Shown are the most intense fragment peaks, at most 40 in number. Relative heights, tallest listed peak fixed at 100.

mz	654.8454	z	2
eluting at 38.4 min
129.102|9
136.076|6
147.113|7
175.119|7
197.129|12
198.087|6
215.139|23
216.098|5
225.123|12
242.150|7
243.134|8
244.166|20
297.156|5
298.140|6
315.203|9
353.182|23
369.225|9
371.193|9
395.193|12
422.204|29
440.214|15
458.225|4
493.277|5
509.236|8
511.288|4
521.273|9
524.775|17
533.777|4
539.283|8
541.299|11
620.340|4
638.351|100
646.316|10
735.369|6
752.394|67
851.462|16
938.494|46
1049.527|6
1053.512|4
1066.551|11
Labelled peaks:
129.102 y1-H2O
147.113 y1
198.087 QS-H2O internal
215.139 a2
216.098 QS internal
225.123 b2-H2O
242.150 LQ internal
243.134 b2
244.166 y2
298.140 PEA internal
315.203 y3
353.182 b3-H2O
371.193 b3
395.193 PPEA internal
440.214 b4-H2O
458.225 b4
524.775 y10-H2O 2+
533.777 y10 2+
539.283 b5-H2O
541.299 y5
620.340 y6-H2O
638.351 y6
735.369 y7-NH3
752.394 y7
851.462 y8
938.494 y9
1049.527 y10-NH3
1066.551 y10
Candidate: ELQSVNPPEAPK 99%
Modifications: none
Chemical formula: C57H93N15O20
Monoisotopic mass: 1307.6721 Da
Mass error: +3.1 ppm
Share of listed intensity explained: 81%
Bond coverage: 9 of 11
Order not shown by the fragments: E1-L2, P8-E9

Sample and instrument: The sample was prepared from Cricetulus griseus. Proteins were digested with trypsin. The peptide ions were fragmented by HCD; the mass spectrometer was Orbitrap Eclipse.